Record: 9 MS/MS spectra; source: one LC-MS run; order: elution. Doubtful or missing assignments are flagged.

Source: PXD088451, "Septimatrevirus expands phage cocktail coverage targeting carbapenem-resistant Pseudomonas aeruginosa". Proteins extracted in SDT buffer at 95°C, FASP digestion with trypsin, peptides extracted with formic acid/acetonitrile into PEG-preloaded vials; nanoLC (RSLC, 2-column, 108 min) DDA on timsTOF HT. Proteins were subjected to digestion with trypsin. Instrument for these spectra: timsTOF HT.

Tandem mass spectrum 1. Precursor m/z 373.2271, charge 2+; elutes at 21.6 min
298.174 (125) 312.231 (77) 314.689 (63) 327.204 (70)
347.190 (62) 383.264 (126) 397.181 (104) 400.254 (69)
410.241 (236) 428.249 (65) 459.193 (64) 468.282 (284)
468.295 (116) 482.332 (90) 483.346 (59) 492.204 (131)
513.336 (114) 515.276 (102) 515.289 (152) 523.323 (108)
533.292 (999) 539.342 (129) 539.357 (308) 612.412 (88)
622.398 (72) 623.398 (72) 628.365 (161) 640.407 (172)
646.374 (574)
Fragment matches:
* 533.292 = y5
* 646.374 = y6
* 312.231 = b3
* 383.264 = b4
* 515.276 = y5-H2O
* 628.365 = y6-H2O
* 314.689 = y6-H2O²⁺
Leading candidate: VIVATDK
Est. probability: 55%

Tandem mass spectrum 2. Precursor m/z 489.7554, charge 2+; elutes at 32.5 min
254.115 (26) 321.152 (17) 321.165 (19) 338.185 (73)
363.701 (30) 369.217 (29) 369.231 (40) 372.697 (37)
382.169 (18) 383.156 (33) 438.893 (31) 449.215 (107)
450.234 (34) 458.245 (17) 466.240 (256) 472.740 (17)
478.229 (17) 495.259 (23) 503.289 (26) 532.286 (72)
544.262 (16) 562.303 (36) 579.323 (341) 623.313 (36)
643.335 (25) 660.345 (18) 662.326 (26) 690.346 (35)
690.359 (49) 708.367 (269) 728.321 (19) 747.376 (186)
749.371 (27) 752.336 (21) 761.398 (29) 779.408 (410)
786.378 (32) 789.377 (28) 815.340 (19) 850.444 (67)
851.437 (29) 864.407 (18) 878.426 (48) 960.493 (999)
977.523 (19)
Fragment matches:
* 338.185 = y2
* 466.240 = y3
* 579.323 = y4
* 708.367 = y5
* 779.408 = y6
* 850.444 = y7
* 321.152 = y2-NH3
* 449.215 = y3-NH3
* 562.303 = y4-NH3
* 690.359 = y5-H2O
* 761.398 = y6-H2O
* 254.115 = b3-NH3
* 382.169 = b4-H2O
* 383.156 = b4-NH3
* 495.259 = b5-H2O
* 623.313 = b6-H2O
* 786.378 = b7-H2O
Leading candidate: QAAEIQYR
Est. probability: 99%
Bond coverage: 6 of 7
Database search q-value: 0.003

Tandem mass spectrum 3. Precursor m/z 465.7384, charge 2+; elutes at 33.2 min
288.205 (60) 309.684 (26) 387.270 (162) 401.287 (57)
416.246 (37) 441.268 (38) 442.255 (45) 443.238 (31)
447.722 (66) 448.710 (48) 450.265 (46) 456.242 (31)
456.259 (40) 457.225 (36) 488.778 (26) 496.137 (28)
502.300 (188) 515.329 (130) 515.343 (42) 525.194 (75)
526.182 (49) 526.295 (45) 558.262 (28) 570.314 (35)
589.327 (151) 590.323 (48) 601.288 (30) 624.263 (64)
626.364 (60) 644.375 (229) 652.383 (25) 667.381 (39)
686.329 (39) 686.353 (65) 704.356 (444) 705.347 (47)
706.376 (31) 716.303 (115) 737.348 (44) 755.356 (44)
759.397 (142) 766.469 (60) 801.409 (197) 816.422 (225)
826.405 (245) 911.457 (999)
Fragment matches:
* 288.205 = y2
* 401.287 = y3
* 515.329 = y4
* 644.375 = y5
* 759.397 = y6
* 816.422 = y7
* 626.364 = y5-H2O
* 457.225 = precursor-NH3²⁺
Leading candidate: NGDENIIR
Est. probability: 98%
Bond coverage: 6 of 7
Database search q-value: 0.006

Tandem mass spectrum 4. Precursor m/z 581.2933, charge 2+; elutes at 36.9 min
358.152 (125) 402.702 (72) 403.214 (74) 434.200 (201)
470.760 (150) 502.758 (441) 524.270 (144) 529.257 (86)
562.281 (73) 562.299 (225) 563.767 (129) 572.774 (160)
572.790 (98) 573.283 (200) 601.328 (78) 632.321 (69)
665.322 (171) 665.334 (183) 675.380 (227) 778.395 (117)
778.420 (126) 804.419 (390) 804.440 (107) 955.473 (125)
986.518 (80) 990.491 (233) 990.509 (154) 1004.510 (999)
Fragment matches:
* 434.200 = y4
* 562.299 = y5
* 675.380 = y6
* 804.419 = y7
* 990.509 = y8
* 524.270 = y9²⁺
* 358.152 = b3
* 572.774 = precursor-NH3²⁺
Leading candidate: NGWELKSDGR
Est. probability: 90%
Bond coverage: 6 of 9
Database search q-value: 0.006

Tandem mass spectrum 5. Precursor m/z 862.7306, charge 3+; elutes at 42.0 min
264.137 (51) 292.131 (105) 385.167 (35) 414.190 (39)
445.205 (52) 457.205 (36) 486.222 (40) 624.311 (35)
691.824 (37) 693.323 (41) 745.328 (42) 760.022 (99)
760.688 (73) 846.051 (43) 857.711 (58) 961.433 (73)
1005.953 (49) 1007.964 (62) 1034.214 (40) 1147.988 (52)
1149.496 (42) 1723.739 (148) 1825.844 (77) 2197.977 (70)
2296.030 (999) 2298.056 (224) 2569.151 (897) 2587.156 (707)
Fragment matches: no assignments
Leading candidate: none found

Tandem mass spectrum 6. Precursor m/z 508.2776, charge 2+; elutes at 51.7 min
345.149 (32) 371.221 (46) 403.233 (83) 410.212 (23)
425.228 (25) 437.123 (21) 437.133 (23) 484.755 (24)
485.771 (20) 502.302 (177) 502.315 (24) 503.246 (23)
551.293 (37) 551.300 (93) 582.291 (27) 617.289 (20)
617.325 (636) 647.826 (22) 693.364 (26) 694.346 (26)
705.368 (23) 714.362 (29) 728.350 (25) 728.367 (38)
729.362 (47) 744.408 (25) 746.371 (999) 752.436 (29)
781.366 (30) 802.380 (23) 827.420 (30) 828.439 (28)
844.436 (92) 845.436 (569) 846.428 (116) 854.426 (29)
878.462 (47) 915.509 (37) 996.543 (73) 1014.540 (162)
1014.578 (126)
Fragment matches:
* 403.233 = y3
* 502.302 = y4
* 617.325 = y5
* 746.371 = y6
* 845.436 = y7
* 728.350 = y6-H2O
* 827.420 = y7-H2O
Leading candidate: GLVEDVEVR
Est. probability: 95%
Bond coverage: 5 of 8
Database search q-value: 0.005

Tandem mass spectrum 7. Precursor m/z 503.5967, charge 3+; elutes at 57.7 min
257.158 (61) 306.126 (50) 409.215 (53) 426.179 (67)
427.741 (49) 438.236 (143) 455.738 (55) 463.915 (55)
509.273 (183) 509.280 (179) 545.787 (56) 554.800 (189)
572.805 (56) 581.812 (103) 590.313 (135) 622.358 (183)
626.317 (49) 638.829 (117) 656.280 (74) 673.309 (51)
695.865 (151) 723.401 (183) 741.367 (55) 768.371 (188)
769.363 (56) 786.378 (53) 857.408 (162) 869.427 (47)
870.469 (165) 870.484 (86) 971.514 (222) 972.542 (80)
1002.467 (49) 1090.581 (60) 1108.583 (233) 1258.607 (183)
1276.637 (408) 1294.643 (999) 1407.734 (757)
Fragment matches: no assignments
Leading candidate: unassigned

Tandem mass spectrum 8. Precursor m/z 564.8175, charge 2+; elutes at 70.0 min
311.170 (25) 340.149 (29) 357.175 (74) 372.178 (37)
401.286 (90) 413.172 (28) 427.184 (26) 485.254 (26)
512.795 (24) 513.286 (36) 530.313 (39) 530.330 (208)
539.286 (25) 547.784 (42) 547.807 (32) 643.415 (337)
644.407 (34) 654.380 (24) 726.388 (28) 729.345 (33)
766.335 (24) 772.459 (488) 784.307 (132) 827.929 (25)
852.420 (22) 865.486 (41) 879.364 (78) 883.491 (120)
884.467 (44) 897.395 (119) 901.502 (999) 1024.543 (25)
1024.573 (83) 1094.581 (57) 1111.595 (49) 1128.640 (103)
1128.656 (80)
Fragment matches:
* 401.286 = y3
* 530.330 = y4
* 643.415 = y5
* 772.459 = y6
* 901.502 = y7
* 357.175 = b3
* 883.491 = y7-H2O
* 884.467 = y7-NH3
* 340.149 = b3-NH3
* 372.178 = int. LEE
Leading candidate: NLEELELIR
Est. probability: 95%
Bond coverage: 5 of 8
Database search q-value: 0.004

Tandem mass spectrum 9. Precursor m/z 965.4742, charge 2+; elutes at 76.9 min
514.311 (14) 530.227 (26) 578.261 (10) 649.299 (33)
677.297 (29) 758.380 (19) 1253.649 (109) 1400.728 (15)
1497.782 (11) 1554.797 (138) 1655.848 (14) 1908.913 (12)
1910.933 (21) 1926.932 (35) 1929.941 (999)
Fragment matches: no assignments
Leading candidate: no reliable match